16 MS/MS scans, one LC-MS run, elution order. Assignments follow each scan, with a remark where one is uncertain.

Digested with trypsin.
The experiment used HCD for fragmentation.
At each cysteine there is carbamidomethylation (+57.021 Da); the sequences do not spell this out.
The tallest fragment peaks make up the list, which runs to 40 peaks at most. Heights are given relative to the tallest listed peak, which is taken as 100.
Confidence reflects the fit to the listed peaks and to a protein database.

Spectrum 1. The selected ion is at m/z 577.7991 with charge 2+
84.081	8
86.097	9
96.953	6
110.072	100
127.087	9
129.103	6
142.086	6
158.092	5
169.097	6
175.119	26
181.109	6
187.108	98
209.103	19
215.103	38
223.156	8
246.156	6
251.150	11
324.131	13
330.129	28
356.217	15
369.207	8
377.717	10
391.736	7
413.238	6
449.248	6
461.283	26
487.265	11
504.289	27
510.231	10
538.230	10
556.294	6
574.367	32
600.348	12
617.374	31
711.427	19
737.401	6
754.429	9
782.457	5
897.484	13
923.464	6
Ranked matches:
* DVDAHLSK(+43.01)AR, 0.75
* (+43.01)-DVDAHLSKAR, 0.10
* other, 0.15
Positional isomers that this scan does not fully resolve.
Measured neutral mass: 1153.584 Da
Peak identities under the best match: imm L/I = 86.097, imm H = 110.072, y1-NH3 = 158.092, y1 = 175.119, internal AH-CO = 181.109, a2 = 187.108, internal AH = 209.103, b2 = 215.103, internal HL-CO = 223.156, y2 = 246.156, internal HL = 251.150, internal DAH = 324.131, b3 = 330.129, y6-NH3++ = 369.207, y6++ = 377.717, y7++ = 413.238, y4-NH3 = 487.265, y4 = 504.289, a5 = 510.231, b5 = 538.230, y5-NH3 = 600.348, y5 = 617.374, y6-NH3 = 737.401, y6 = 754.429, y8-NH3 = 923.464

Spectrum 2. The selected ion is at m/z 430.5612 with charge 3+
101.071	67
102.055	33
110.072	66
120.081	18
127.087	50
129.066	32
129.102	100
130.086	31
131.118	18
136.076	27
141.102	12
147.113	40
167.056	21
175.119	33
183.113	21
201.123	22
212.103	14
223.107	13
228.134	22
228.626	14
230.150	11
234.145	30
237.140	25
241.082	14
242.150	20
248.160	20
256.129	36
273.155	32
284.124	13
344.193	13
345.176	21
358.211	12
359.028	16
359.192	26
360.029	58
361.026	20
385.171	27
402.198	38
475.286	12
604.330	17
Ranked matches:
* TK(+43.01)EVGQEIQSK, 0.70
* (+43.01)-TKEVGQEIQSK, 0.15
* other, 0.15
Positional isomers that this scan does not fully resolve.
Measured neutral mass: 1288.662 Da
Peak identities under the best match: imm Q = 101.071, imm E = 102.055, y1-H2O = 129.102, y1-NH3 = 130.086, y1 = 147.113, y2 = 234.145, b2-NH3 = 256.129, b2 = 273.155, y3-H2O = 344.193, y3-NH3 = 345.176, b3-NH3 = 385.171, b3 = 402.198, y4 = 475.286, y5 = 604.330

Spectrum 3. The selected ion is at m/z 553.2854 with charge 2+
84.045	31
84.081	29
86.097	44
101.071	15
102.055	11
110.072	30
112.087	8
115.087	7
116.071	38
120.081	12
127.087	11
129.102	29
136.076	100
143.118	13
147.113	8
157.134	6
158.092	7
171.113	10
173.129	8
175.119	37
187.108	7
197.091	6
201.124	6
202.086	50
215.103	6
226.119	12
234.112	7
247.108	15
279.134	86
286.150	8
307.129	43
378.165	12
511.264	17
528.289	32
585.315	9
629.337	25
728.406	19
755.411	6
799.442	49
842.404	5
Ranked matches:
* YE(+14.02)AVTPQQR, 0.90
Formula: C48H76N14O16; Theoretical neutral mass: 1104.5564 Da; Error: -0.1 ppm; Measured neutral mass: 1104.556 Da
Peak identities: imm Q-NH3 = 84.045, imm Q = 101.071, imm R-NH3 = 112.087, imm Y = 136.076, internal AV-CO = 143.118, y1-NH3 = 158.092, internal AV = 171.113, internal VT-CO = 173.129, y1 = 175.119, internal E(+14.02)A-CO = 187.108, internal E(+14.02)A-H2O = 197.091, internal VT = 201.124, internal E(+14.02)A = 215.103, internal PQ = 226.119, a2 = 279.134, y2-NH3 = 286.150, b2 = 307.129, b3 = 378.165, y4-NH3 = 511.264, y4 = 528.289, y5 = 629.337, y6 = 728.406, y7 = 799.442

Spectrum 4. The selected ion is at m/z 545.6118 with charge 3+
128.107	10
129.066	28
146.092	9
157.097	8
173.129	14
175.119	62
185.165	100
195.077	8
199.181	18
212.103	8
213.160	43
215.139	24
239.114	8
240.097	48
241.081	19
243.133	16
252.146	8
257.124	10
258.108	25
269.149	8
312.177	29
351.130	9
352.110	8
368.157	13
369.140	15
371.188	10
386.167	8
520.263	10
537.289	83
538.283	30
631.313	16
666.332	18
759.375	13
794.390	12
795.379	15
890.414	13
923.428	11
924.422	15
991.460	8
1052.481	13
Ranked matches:
* VLLEQQEQ(+0.98)EPQHR, 0.60
* VLLEQQ(+0.98)EQEPQHR, 0.30
Positional isomers that this scan does not fully resolve.
Measured neutral mass: 1633.814 Da
Peak identities under the best match: y1 = 175.119, a2 = 185.165, b2 = 213.160, internal LE-CO = 215.139, internal EQ-H2O = 240.097, internal LE = 243.133, internal QQ = 257.124, internal EQ = 258.108, y4++ = 269.149, y2 = 312.177, internal EQQ-H2O = 368.157, internal EQQ = 386.167, y4-NH3 = 520.263, y4 = 537.289, y5 = 666.332, y12-H2O++ = 759.375, y6 = 795.379, y7 = 924.422, y8 = 1052.481

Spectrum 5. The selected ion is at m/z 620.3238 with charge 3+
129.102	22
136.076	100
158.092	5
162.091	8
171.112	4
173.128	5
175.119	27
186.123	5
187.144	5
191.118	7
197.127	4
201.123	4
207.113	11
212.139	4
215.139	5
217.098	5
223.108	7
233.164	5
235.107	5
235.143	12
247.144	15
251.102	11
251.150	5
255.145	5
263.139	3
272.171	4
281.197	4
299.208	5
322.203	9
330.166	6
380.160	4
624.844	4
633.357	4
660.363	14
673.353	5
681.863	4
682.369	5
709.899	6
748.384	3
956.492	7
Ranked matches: no confident match
Measured neutral mass: 1857.950 Da

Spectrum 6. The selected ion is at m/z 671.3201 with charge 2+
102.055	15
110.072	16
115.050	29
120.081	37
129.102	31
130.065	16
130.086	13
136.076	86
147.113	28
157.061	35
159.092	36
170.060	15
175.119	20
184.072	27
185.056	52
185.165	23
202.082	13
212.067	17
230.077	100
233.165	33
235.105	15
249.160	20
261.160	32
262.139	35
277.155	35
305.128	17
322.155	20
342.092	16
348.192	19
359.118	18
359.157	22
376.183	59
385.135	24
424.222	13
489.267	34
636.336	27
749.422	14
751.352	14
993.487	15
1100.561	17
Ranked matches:
* NN(+0.98)EAYLFINDK, 0.70
* N(+0.98)NEAYLFINDK, 0.25
Positional isomers that this scan does not fully resolve.
Measured neutral mass: 1340.626 Da
Peak identities under the best match: imm E = 102.055, imm F = 120.081, y1-H2O = 129.102, y1-NH3 = 130.086, imm Y = 136.076, y1 = 147.113, a2 = 202.082, b2-H2O = 212.067, b2 = 230.077, internal LF-CO = 233.165, internal YL-CO = 249.160, internal LF = 261.160, y2 = 262.139, internal YL = 277.155, b3-NH3 = 342.092, internal AYL = 348.192, b3 = 359.118, y3-NH3 = 359.157, y3 = 376.183, internal YLF = 424.222, y4 = 489.267, y5 = 636.336, y6 = 749.422

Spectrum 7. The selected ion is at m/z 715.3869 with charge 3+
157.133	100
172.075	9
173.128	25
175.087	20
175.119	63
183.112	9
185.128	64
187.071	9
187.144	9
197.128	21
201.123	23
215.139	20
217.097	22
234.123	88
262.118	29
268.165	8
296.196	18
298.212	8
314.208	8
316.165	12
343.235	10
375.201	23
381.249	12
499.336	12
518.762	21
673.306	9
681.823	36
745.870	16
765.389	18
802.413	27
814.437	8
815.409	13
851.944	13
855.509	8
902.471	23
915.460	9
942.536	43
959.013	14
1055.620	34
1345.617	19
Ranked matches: not identified
Measured neutral mass: 2143.139 Da

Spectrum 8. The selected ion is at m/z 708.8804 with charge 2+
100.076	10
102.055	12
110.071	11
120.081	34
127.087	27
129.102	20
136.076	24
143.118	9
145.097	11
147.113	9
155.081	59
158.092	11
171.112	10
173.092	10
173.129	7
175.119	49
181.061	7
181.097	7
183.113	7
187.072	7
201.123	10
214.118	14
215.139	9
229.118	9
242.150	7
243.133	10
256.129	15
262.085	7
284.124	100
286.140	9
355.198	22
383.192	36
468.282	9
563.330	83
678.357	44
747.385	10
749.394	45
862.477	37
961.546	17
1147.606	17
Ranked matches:
* ATPGEVLAN(+0.98)AFGLR, 0.99
Formula: C63H101N17O20; Theoretical neutral mass: 1415.7409 Da; Error: +3.8 ppm; Measured neutral mass: 1415.746 Da
Peak identities: imm E = 102.055, imm F = 120.081, internal GL-CO = 143.118, a2 = 145.097, b2-H2O = 155.081, y1-NH3 = 158.092, internal GL = 171.112, b2 = 173.092, y1 = 175.119, internal GE = 187.072, internal EV-CO = 201.123, internal EV = 229.118, a3 = 242.150, internal TPG = 256.129, internal PGE = 284.124, internal GEV = 286.140, internal PGEV = 383.192, y5 = 563.330, y6 = 678.357, y7 = 749.394, y8 = 862.477, y9 = 961.546, y11 = 1147.606

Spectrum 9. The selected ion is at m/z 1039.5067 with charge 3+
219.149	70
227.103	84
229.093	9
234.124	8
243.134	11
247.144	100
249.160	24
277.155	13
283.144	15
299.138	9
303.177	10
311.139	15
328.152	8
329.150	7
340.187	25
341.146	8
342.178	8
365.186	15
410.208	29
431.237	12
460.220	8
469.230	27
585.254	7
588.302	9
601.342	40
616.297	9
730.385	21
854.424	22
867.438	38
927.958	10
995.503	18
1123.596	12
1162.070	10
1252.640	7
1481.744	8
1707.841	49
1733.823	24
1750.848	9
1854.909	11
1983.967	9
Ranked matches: none found
Measured neutral mass: 3115.498 Da

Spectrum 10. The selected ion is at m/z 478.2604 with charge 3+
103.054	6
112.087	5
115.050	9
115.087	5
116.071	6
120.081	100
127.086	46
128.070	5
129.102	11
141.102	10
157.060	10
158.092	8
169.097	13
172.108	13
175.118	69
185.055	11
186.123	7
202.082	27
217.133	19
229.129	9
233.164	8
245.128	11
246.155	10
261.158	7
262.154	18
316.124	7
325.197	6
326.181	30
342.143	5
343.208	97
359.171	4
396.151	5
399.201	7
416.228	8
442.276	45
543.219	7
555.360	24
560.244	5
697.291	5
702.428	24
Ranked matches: no reliable match
Measured neutral mass: 1431.759 Da

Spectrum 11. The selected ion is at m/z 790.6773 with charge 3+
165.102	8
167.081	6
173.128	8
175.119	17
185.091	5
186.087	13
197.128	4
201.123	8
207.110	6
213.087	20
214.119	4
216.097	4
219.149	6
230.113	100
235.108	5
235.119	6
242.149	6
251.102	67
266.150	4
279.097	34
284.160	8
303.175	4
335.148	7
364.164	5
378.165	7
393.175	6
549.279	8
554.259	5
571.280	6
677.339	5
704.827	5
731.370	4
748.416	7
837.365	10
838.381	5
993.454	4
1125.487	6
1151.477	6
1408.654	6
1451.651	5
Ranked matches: no confident match
Measured neutral mass: 2369.010 Da

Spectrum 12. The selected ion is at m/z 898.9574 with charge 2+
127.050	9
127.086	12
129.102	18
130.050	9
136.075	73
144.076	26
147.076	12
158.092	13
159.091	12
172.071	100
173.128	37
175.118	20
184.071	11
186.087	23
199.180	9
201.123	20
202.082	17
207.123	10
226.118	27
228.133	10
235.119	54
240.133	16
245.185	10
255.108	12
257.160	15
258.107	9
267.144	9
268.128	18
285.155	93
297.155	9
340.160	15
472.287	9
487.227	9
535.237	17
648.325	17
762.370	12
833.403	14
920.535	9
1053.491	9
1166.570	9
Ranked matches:
* NGIYAPHWNINANSLL, 0.85
* other, 0.15
Formula: C82H121N23O23; Theoretical neutral mass: 1795.9006 Da; Error: -0.2 ppm; Measured neutral mass: 1795.900 Da
Peak identities: imm Y = 136.075, a2 = 144.076, internal NA-CO = 158.092, imm W = 159.091, b2 = 172.071, internal SL-CO = 173.128, internal NS-H2O = 184.071, internal NA = 186.087, internal SL = 201.123, internal NS = 202.082, internal PH-CO = 207.123, internal NI = 228.133, internal PH = 235.119, y2 = 245.185, a3 = 257.160, b3-H2O = 267.144, b3-NH3 = 268.128, b3 = 285.155, internal PHWN = 535.237, internal PHWNI = 648.325, internal PHWNIN = 762.370, b15++ = 833.403, b9 = 1053.491, b10 = 1166.570

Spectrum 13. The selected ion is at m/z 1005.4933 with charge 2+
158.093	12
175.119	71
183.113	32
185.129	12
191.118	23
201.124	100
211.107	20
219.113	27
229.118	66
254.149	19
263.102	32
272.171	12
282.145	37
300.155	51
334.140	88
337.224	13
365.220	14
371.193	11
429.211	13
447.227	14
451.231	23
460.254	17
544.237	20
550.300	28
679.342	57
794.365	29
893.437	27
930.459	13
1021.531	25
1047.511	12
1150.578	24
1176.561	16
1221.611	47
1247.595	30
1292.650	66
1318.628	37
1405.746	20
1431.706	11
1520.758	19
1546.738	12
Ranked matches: no confident match
Measured neutral mass: 2008.972 Da

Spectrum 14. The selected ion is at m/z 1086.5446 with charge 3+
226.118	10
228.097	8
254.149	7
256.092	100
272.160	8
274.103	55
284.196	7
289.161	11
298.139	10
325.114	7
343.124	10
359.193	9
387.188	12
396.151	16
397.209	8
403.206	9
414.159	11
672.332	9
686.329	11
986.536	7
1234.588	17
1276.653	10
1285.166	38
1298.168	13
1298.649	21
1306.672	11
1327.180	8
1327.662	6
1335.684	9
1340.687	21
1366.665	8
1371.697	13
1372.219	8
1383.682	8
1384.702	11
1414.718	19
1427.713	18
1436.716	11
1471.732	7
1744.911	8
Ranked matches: unassigned
Measured neutral mass: 3256.612 Da

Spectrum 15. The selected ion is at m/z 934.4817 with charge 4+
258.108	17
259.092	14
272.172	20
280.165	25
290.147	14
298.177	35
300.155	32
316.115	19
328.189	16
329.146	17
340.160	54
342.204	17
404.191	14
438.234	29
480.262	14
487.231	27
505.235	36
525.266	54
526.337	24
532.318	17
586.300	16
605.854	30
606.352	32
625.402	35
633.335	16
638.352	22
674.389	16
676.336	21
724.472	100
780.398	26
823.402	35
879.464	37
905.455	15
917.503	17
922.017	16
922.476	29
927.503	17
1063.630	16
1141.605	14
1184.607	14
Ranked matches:
* KGQLVVVPQNFVVAEQAGEEEGLEYVVFK(+43.01)TNDR, 0.30
* other, 0.70
Measured neutral mass: 3733.898 Da
Peak identities: internal EQ = 258.108, internal EE = 259.092, y2 = 290.147, internal VAE = 300.155, internal GEE = 316.115, internal AEQ = 329.146, internal PQN = 340.160, y3 = 404.191, y4-H2O = 487.231, y4 = 505.235, b5 = 526.337, b10++ = 532.318, internal PQNFV = 586.300, b11++ = 605.854, b11++ M+1 = 606.352, b6 = 625.402, y5 = 676.336, b7 = 724.472, y6 = 823.402, y7-NH3 = 905.455, y7 = 922.476, b10 = 1063.630, y9 = 1184.607

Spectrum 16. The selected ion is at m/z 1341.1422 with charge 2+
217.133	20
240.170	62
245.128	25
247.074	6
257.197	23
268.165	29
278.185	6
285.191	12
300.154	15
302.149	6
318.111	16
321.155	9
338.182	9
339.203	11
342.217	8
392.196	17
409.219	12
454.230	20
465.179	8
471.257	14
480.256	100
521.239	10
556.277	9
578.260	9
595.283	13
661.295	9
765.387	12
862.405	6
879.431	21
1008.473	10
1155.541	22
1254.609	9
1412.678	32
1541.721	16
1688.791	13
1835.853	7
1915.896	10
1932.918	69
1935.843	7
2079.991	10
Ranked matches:
* (+43.01)-KIADMFPFFEGTVFENGIDAAYR, 0.85
* other, 0.15
Formula: C124H177N29O36S; Theoretical neutral mass: 2680.2632 Da; Error: +2.5 ppm; Measured neutral mass: 2680.270 Da
Peak identities: internal FP-CO = 217.133, internal FP = 245.128, internal DM = 247.074, a2 = 257.197, b2-NH3 = 268.165, b2 = 285.191, internal IAD = 300.154, internal ADM = 318.111, y2-NH3 = 321.155, y2 = 338.182, b3-NH3 = 339.203, y3-NH3 = 392.196, y3 = 409.219, b4-NH3 = 454.230, internal ADMF = 465.179, b4 = 471.257, y4 = 480.256, internal PFFE = 521.239, y5-NH3 = 578.260, y5 = 595.283, y7 = 765.387, y8-NH3 = 862.405, y8 = 879.431, y9 = 1008.473, y10 = 1155.541, y11 = 1254.609, y13 = 1412.678, y14 = 1541.721, y15 = 1688.791, y16 = 1835.853, y17-NH3 = 1915.896, y17 = 1932.918, y18 = 2079.991